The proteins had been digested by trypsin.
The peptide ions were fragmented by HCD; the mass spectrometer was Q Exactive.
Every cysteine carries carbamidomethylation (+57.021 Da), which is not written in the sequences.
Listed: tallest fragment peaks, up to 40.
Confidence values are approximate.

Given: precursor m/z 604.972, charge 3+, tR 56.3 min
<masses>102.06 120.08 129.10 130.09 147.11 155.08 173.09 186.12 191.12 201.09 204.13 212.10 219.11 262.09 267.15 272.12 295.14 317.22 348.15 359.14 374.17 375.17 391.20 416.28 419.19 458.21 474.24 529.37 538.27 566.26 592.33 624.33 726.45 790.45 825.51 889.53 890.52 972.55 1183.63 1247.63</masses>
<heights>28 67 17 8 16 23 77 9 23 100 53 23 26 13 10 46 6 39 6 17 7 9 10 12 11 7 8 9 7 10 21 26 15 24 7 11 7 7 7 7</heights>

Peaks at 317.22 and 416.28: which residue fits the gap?
Peak-to-peak difference 99.06; matches valine (V), residue mass 99.07.

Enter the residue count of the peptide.
Number of residues: 16.

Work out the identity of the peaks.
- y1 +K, 147.11
- y2 +G, 204.13
- y3 +L, 317.22
- y4 +V, 416.28
- y5 +L, 529.37
- y7 +NM(ox), 790.45
- y11++, 624.33
- b2 +AE, 201.09
- b3 +A, 272.12
- b4 +F, 419.19
- b5 +F, 566.26
- y1-H2O, 129.10
- y1-NH3, 130.09
- y2-H2O, 186.12
- y7-CH4SO, 726.45
- y9-CH4SO, 972.55
- y11-CH4SO++, 592.33
- a2, 173.09
- a4, 391.20
- a5, 538.27
- int. AF-CO, 191.12
- int. PN, 212.10
- int. AF, 219.11
- int. NM(ox), 262.09
- int. EAF, 348.15
- int. NM(ox)L, 375.17
- int. PNM(ox)V, 458.21
- int. VNM(ox)L, 474.24
- imm. E, 102.06
- imm. F, 120.08

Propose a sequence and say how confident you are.
1. AEAFFPNM(ox)VNM(ox)LVLGK - 99%

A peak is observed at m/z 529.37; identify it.
The ion y5 accounts for m/z 529.37: the last 5 residues (LVLGK), charge 1+.

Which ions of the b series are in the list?
b2, b3, b4 and b5.

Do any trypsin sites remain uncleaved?
Zero.